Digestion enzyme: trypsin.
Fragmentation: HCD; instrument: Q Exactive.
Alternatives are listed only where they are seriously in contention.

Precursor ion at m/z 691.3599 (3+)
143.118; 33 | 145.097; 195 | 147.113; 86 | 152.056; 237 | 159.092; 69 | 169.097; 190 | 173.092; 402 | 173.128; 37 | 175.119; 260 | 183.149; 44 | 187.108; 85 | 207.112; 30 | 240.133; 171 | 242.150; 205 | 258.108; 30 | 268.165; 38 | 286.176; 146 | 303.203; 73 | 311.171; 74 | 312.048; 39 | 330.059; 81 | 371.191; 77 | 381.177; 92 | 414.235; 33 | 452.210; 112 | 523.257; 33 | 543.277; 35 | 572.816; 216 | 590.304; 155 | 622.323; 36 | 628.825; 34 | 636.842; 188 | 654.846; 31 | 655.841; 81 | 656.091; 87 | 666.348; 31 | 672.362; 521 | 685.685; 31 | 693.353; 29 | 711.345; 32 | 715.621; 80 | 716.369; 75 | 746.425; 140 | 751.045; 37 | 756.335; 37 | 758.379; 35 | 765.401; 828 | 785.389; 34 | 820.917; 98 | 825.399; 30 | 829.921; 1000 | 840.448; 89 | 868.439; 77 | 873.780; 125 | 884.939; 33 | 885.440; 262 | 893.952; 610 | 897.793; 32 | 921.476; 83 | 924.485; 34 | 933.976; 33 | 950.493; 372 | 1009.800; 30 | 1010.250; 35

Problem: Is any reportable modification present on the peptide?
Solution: No, there is none to report.

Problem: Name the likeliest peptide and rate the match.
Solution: TALQEWAQGQGRPLPTYR (prob. 99%)

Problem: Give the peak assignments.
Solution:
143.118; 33 [?] | 145.097; 195 [a2] | 147.113; 86 [?] | 152.056; 237 [?] | 159.092; 69 [imm(W)] | 169.097; 190 [?] | 173.092; 402 [b2] | 173.128; 37 [?] | 175.119; 260 [y1] | 183.149; 44 [?] | 187.108; 85 [?] | 207.112; 30 [?] | 240.133; 171 [?] | 242.150; 205 [internal LQ] | 258.108; 30 [internal QE] | 268.165; 38 [b3-H2O] | 286.176; 146 [b3] | 303.203; 73 [?] | 311.171; 74 [?] | 312.048; 39 [?] | 330.059; 81 [?] | 371.191; 77 [internal LQE] | 381.177; 92 [?] | 414.235; 33 [b4] | 452.210; 112 [?] | 523.257; 33 [?] | 543.277; 35 [b5] | 572.816; 216 [y10(2+)] | 590.304; 155 [?] | 622.323; 36 [?] | 628.825; 34 [?] | 636.842; 188 [y11(2+)] | 654.846; 31 [?] | 655.841; 81 [?] | 656.091; 87 [?] | 666.348; 31 [?] | 672.362; 521 [y12(2+)] | 685.685; 31 [precursor-NH3(3+)] | 693.353; 29 [?] | 711.345; 32 [b6-H2O] | 715.621; 80 [?] | 716.369; 75 [?] | 746.425; 140 [y6] | 751.045; 37 [?] | 756.335; 37 [?] | 758.379; 35 [?] | 765.401; 828 [y13(2+)] | 785.389; 34 [?] | 820.917; 98 [y14-H2O(2+)] | 825.399; 30 [?] | 829.921; 1000 [y14(2+)] | 840.448; 89 [?] | 868.439; 77 [?] | 873.780; 125 [?] | 884.939; 33 [y15-H2O(2+)] | 885.440; 262 [y15-NH3(2+)] | 893.952; 610 [y15(2+)] | 897.793; 32 [?] | 921.476; 83 [?] | 924.485; 34 [?] | 933.976; 33 [?] | 950.493; 372 [y16(2+)] | 1009.800; 30 [?] | 1010.250; 35 [?]

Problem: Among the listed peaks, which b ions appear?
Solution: b2, b3, b4 and b5.

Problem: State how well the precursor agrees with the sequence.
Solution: Compared with the calculated m/z (691.3606), the error amounts to -1.0 ppm.

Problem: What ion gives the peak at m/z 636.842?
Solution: m/z 636.842 is due to y11(2+), that is, the last 11 residues (QGQGRPLPTYR), charge 2+.